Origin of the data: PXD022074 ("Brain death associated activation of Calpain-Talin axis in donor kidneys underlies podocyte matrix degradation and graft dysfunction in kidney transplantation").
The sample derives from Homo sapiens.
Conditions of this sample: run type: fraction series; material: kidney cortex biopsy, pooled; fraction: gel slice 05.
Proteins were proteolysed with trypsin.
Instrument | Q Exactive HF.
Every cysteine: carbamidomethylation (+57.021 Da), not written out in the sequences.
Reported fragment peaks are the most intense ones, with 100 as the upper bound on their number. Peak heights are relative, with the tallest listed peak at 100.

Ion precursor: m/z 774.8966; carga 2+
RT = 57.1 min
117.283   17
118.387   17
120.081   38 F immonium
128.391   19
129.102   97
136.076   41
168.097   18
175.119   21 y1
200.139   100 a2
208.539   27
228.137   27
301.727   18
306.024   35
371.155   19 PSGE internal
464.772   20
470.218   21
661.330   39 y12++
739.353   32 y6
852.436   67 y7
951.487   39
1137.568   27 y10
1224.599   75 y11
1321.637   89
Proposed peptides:
- NLPSGEVLCGVFTR (90%)
Formula: C67H109N19O21S; Monoisotopic mass: 1547.7766 Da; Bonds covered: 6 of 13; Stretches of unproven order: N1-L2, G5-V7, C9-T13